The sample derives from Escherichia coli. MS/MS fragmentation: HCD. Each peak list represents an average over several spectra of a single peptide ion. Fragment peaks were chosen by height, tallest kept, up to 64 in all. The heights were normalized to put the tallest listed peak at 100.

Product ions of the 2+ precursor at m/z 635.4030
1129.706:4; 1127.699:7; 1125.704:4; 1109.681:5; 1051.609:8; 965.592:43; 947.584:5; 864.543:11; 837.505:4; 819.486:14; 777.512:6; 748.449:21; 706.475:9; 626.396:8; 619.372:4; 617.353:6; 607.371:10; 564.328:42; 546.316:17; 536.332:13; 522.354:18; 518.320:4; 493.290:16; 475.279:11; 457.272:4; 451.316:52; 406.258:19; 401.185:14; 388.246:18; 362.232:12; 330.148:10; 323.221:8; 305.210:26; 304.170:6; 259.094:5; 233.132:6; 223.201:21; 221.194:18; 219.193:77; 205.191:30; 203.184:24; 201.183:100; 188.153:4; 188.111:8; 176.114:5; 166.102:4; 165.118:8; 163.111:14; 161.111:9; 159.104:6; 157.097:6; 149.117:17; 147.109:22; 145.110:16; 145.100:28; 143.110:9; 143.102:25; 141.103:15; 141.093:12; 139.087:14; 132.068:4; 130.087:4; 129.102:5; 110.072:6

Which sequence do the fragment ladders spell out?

The 2+ precursor at m/z 635.4030 corresponds to a neutral mass of 1268.791 Da.

y series, read from the C-terminus, beginning at water plus a proton (19.018):
y1 451.316: +432.298 = K(+304.21)
y2 522.354: +71.038 = A
y4 706.475: +184.121 = a gap (could be A + L/I, in either order)
y5 777.512: +71.037 = A
y6 864.543: +87.031 = S
The whole peptide (MH+) lies 405.26 above the last y ion, matching T with the terminal +304.21

b series from the N-terminal end, starting value H+ (1.007):
b1 406.258: +405.251 = T with the terminal +304.21
b2 493.290: +87.032 = S
b3 564.328: +71.038 = A
b5 748.449: +184.121 = a gap (could be A + L/I, in either order)
b6 819.486: +71.037 = A
From the last b ion to the whole peptide (MH+ - H2O): 432.30 = K(+304.21)

The steps fix (+304.21)-TSA[184.121 Da]AK(+304.21), where a mass stands for residues that they leave open.

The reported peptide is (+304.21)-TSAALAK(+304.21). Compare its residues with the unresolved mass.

Gap 184.121 -> AL (184.121)
Calculated mass 1268.791 Da; observed 1268.791 Da.

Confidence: 99%
Matched peaks: 451.316 = y(1), 522.354 = y(2), 706.475 = y(4), 777.512 = y(5), 864.543 = y(6), 406.258 = b(1), 493.290 = b(2), 564.328 = b(3), 748.449 = b(5), 819.486 = b(6), 475.279 = b(2)-H2O, 546.316 = b(3)-H2O, 617.353 = b(4)-H2O, 536.332 = a(3), 626.396 = p-H2O++, 305.210 = tag ion